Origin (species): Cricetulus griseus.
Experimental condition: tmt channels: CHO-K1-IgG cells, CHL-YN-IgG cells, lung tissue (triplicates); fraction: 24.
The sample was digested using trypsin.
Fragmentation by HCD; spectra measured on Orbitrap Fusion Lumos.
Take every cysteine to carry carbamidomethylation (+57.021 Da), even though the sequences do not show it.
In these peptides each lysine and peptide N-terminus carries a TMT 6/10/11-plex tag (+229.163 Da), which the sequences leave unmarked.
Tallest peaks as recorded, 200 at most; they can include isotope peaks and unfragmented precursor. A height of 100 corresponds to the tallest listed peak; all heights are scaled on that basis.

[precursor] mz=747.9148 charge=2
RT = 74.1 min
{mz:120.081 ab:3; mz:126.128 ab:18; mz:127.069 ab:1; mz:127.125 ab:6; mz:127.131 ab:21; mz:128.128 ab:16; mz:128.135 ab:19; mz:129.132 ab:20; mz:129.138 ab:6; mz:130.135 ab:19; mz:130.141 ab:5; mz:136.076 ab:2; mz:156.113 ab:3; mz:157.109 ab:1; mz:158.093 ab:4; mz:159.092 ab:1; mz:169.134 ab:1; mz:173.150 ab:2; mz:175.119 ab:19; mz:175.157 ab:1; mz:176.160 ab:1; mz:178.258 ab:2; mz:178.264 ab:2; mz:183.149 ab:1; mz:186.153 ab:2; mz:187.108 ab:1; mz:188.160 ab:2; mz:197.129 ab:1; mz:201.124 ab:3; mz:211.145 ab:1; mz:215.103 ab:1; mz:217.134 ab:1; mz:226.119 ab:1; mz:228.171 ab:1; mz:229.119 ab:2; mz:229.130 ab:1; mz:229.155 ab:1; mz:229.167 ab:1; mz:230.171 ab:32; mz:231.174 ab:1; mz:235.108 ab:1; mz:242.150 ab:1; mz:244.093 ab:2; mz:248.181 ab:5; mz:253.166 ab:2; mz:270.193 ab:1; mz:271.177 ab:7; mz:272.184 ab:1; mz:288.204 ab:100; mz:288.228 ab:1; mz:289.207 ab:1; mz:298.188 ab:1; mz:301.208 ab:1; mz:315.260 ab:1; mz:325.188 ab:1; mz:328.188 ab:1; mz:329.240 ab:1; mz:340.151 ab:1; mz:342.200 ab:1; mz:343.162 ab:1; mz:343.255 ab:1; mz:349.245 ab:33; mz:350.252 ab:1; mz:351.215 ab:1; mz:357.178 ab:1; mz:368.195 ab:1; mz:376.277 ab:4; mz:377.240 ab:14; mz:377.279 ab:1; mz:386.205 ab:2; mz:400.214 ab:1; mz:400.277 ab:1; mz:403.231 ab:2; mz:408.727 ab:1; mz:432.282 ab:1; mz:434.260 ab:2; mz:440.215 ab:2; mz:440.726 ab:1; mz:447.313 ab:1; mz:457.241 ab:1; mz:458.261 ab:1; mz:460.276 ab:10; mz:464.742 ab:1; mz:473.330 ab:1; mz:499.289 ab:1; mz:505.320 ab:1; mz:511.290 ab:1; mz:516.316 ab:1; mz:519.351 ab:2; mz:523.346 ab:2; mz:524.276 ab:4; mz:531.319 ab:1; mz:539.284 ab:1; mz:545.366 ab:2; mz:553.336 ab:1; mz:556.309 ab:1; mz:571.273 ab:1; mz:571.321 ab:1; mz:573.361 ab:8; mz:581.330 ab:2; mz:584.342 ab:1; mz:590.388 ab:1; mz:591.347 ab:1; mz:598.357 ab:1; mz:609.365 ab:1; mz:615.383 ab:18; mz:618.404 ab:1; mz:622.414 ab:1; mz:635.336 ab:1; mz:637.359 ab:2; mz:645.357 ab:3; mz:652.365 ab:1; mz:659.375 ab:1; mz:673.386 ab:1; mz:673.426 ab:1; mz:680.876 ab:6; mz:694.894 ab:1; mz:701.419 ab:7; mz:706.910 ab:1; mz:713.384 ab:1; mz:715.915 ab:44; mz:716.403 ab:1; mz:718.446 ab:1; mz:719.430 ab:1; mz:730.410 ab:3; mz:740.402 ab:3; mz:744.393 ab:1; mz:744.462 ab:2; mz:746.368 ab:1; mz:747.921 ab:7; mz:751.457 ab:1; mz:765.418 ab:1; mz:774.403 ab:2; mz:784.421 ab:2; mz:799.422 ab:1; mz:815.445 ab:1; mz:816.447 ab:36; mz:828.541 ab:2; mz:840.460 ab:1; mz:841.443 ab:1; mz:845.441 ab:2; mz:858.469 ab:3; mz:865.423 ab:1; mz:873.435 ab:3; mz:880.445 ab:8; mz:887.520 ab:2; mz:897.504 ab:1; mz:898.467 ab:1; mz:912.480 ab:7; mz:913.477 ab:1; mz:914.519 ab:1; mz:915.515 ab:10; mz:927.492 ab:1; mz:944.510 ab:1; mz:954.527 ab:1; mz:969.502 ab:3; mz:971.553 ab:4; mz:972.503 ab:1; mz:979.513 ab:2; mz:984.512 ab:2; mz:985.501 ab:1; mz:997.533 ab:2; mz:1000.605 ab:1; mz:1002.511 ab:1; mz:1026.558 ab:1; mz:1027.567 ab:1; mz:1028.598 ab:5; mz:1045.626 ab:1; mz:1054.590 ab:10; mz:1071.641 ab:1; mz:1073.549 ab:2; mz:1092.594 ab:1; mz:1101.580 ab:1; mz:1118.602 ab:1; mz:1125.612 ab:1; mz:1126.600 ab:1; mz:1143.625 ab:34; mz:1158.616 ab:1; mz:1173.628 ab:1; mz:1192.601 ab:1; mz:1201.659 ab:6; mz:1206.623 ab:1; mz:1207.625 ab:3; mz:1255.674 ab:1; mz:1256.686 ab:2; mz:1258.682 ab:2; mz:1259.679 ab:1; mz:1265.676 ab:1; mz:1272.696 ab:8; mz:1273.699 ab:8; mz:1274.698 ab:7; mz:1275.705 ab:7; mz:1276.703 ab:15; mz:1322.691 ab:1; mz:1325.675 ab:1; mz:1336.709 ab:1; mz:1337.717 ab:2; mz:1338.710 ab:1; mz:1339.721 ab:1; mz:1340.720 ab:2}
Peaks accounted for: y1+ +R at 175.119; y2+ +L at 288.204; y3+ +D at 403.231; y4+ +L at 516.316; y5+ +V at 615.383; y6+ +D at 730.410; y7+ +Q at 858.469; y8+ +L at 971.553; b1+ +F at 377.240; b2+ +M(ox) at 524.276; b3+ +L at 637.359; b4+ +Q at 765.418; b5+ +D at 880.445; b6+ +V at 979.513; b7+ +L at 1092.594; b8+ +D at 1207.625; y1-H2O+ at 157.109; y1-NH3+ at 158.093; y2-H2O+ at 270.193; y2-NH3+ at 271.177; y3-NH3+ at 386.205; y4-NH3+ at 499.289; y5-NH3+ at 598.357; y6-NH3+ at 713.384; y7-H2O+ at 840.460; y7-NH3+ at 841.443; y8-NH3+ at 954.527; y9-CH4SO+ at 1054.590; b2-CH4SO+ at 460.276; b3-CH4SO+ at 573.361; b4-CH4SO+ at 701.419; b5-CH4SO+ at 816.447; b6-CH4SO+ at 915.515; b7-CH4SO+ at 1028.598; b8-CH4SO+ at 1143.625; a1+ at 349.245; a3+ at 609.365; p-CH4SO++ at 715.915; internal-DV-CO at 187.108; internal-LD-CO at 201.124; internal-DV at 215.103; internal-LD at 229.119; internal-LQ at 242.150; internal-QD at 244.093; internal-DVL at 328.188; internal-LDL at 342.200; internal-QDV at 343.162; internal-LQD at 357.178; immonium F at 120.081; whole tag at 230.171; reporter ion at 126.128; reporter ion at 127.125; reporter ion at 127.131; reporter ion at 128.128; reporter ion at 128.135; reporter ion at 129.132; reporter ion at 129.138; reporter ion at 130.135; reporter ion at 130.141; whole tag isotope at 231.174; y2+ isotope at 289.207
Peptide matches:
1. FM(ox)LQDVLDLR	possible
2. FM(ox)LQDVIDLR	possible
The sequence fits with Ile and with Leu.
Observed mass: 1493.815 Da
Probably mixed in: FGFYEVFK (2+, m/z 747.92): y1+ at 376.277; b2+ at 434.260; y2+ at 523.346; b3+ at 581.330; y3+ at 622.414; b4+ at 744.393; y4+ at 751.457; b5+ at 873.435; y5+ at 914.519; b6+ at 972.503